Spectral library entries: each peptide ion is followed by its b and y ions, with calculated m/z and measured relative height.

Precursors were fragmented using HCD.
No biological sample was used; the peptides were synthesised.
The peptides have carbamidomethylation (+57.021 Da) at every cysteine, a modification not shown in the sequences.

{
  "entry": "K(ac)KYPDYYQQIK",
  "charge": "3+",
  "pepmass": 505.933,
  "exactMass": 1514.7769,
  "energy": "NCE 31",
  "peakList": {"147.113": [0.24, "y1"], "260.197": [0.15, "y2"], "280.166": [0.02, "b4++"], "299.208": [0.36, "b2"], "337.679": [0.32, "b5++"], "340.192": [0.11, "y5++"], "388.255": [0.20, "y3"], "419.211": [0.11, "b6++"], "421.724": [0.05, "y6++"], "462.271": [1.00, "b3"], "500.742": [0.03, "b7++"], "516.314": [0.58, "y4"], "527.764": [0.05, "y8++"], "559.324": [0.02, "b4"], "564.772": [0.04, "b8++"], "673.343": [0.01, "y10++"], "674.351": [0.67, "b5"], "679.377": [0.95, "y5"], "837.414": [0.40, "b6"], "842.441": [0.33, "y6"], "957.468": [0.11, "y7"], "1000.477": [0.06, "b7"], "1054.520": [0.02, "y8"], "1128.536": [0.01, "b8"]}
}

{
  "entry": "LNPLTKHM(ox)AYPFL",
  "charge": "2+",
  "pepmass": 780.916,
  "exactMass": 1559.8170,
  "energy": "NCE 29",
  "peakList": {"132.102": [0.03, "y1"], "228.134": [0.35, "b2"], "279.170": [0.23, "y2"], "325.187": [0.09, "b3"], "376.223": [1.00, "y3"], "539.286": [0.13, "y4"], "593.308": [0.06, "b10++"], "610.324": [0.03, "y5"], "641.834": [0.05, "b11++"], "667.352": [0.50, "y11++"], "715.368": [0.09, "b12++"], "724.374": [0.09, "y12++"], "1022.545": [0.10, "b9"], "1123.560": [0.09, "y9"], "1185.609": [0.37, "b10"], "1333.697": [0.14, "y11"]}
}

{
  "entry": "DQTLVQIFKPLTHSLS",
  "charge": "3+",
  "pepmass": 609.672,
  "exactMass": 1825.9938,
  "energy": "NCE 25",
  "peakList": {"219.134": [0.01, "y2"], "244.093": [0.49, "b2"], "345.140": [0.10, "b3"], "377.708": [0.03, "y7++"], "441.756": [0.03, "y8++"], "443.225": [0.02, "y4"], "458.225": [0.02, "b4"], "515.290": [0.03, "y9++"], "544.273": [0.02, "y5"], "557.293": [0.02, "b5"], "571.832": [0.05, "y10++"], "635.861": [0.15, "y11++"], "685.396": [0.34, "y12++"], "741.938": [0.31, "y13++"], "754.409": [0.13, "y7"], "792.461": [1.00, "y14++"], "861.483": [0.01, "b15++"], "882.504": [0.02, "y8"], "1029.573": [0.04, "y9"], "1142.657": [0.02, "y10"]}
}

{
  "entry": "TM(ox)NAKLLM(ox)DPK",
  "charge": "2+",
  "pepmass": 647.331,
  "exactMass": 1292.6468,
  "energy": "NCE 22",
  "peakList": {"244.166": [1.00, "y2"], "249.090": [0.04, "b2"], "359.193": [0.02, "y3"], "434.170": [0.06, "b4"], "506.228": [0.02, "y4"], "523.289": [0.03, "y9++"], "596.807": [0.02, "y10++"], "619.312": [0.06, "y5"], "675.349": [0.02, "b6"], "732.396": [0.05, "y6"], "788.433": [0.03, "b7"], "860.491": [0.03, "y7"], "931.528": [0.02, "y8"], "935.469": [0.02, "b8"], "1045.571": [0.05, "y9"], "1050.496": [0.79, "b9"]}
}

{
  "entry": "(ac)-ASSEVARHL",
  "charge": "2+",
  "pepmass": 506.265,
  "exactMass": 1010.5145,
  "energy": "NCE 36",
  "peakList": {"132.102": [0.04, "y1"], "201.087": [0.23, "b2"], "269.161": [0.29, "y2"], "288.119": [0.08, "b3"], "298.187": [0.10, "y5++"], "362.709": [0.07, "y6++"], "406.225": [0.23, "y7++"], "417.162": [0.09, "b4"], "425.262": [0.18, "y3"], "449.741": [0.31, "y8++"], "496.299": [0.85, "y4"], "516.230": [0.03, "b5"], "595.367": [1.00, "y5"], "724.410": [0.56, "y6"], "743.368": [0.19, "b7"], "811.442": [0.45, "y7"], "880.427": [0.07, "b8"], "898.474": [0.27, "y8"]}
}

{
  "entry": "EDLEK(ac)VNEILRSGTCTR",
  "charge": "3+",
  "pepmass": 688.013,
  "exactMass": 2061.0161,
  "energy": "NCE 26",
  "peakList": {"175.119": [0.03, "y1"], "245.077": [0.14, "b2"], "358.161": [0.10, "b3"], "419.203": [0.05, "y7++"], "475.745": [0.10, "y8++"], "532.287": [0.13, "y9++"], "596.809": [0.12, "y10++"], "653.830": [0.82, "y11++"], "657.309": [0.03, "b5"], "703.364": [1.00, "y12++"], "788.417": [0.80, "y13++"], "852.939": [0.65, "y14++"], "909.481": [0.13, "y15++"], "966.994": [0.06, "y16++"]}
}

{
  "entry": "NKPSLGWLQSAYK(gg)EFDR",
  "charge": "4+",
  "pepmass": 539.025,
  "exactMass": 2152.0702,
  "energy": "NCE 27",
  "peakList": {"175.119": [0.38, "y1"], "290.146": [0.14, "y2"], "392.211": [0.25, "b7++"], "404.701": [0.21, "y5++"], "427.230": [0.23, "b4"], "437.214": [0.43, "y3"], "448.753": [0.09, "b8++"], "457.561": [0.21, "y10+++"], "486.233": [0.39, "y6++"], "521.751": [0.21, "y7++"], "540.314": [0.37, "b5"], "565.267": [0.60, "y8++"], "566.257": [0.96, "y4"], "597.336": [0.93, "b6"], "629.297": [0.69, "y9++"], "637.651": [0.09, "y15+++"], "685.839": [1.00, "y10++"], "778.878": [0.15, "y11++"], "783.415": [0.99, "b7"], "807.389": [0.17, "y12++"], "808.395": [0.49, "y5"], "896.499": [0.16, "b8"], "971.458": [0.26, "y6"], "1042.495": [0.20, "y7"], "1129.527": [0.52, "y8"]}
}

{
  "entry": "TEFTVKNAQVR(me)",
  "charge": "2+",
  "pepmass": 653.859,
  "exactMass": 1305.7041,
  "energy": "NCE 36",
  "peakList": {"189.135": [0.34, "y1"], "231.098": [0.78, "b2"], "365.222": [0.06, "y6++"], "378.166": [0.16, "b3"], "414.756": [0.06, "y7++"], "465.280": [0.06, "y8++"], "479.214": [0.07, "b4"], "487.299": [0.16, "y4"], "538.814": [0.23, "y9++"], "601.342": [0.64, "y5"], "603.336": [0.35, "y10++"], "729.437": [1.00, "y6"], "828.505": [0.52, "y7"], "929.553": [0.48, "y8"], "1076.621": [0.29, "y9"]}
}

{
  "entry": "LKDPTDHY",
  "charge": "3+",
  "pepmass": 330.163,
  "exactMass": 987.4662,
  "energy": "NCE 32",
  "peakList": {"179.110": [0.10, "b3++"], "182.081": [0.24, "y1"], "242.186": [0.29, "b2"], "319.140": [1.00, "y2"], "357.213": [0.50, "b3"], "434.167": [0.56, "y3"], "535.215": [0.24, "y4"], "632.267": [0.68, "y5"], "747.294": [0.13, "y6"]}
}

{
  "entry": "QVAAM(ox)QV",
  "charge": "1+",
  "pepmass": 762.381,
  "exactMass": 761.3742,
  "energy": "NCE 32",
  "peakList": {"228.134": [0.86, "b2"], "246.145": [0.82, "y2"], "299.171": [0.47, "b3"], "370.208": [0.50, "b4"], "393.180": [1.00, "y3"], "464.217": [0.24, "y4"], "517.244": [0.46, "b5"], "535.254": [0.19, "y5"], "634.323": [0.06, "y6"], "645.302": [0.14, "b6"]}
}

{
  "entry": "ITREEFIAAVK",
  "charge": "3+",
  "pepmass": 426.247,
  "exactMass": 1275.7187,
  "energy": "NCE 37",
  "peakList": {"147.113": [1.00, "y1"], "215.139": [0.04, "b2"], "246.181": [0.57, "y2"], "315.166": [0.02, "b5++"], "317.218": [0.29, "y3"], "371.240": [0.10, "b3"], "388.255": [0.66, "y4"], "388.701": [0.04, "b6++"], "500.283": [0.11, "b4"], "501.340": [0.13, "y5"], "531.801": [0.02, "y9++"], "582.325": [0.12, "y10++"], "629.325": [0.97, "b5"], "648.408": [0.03, "y6"], "776.394": [0.66, "b6"], "889.478": [0.05, "b7"], "960.515": [0.02, "b8"]}
}

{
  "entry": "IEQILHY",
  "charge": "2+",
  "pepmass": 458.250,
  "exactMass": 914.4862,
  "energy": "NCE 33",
  "peakList": {"182.081": [0.06, "y1"], "243.134": [0.24, "b2"], "319.140": [1.00, "y2"], "371.193": [0.18, "b3"], "432.224": [0.35, "y3"], "484.277": [0.05, "b4"], "545.308": [0.11, "y4"], "673.367": [0.18, "y5"], "802.409": [0.29, "y6"]}
}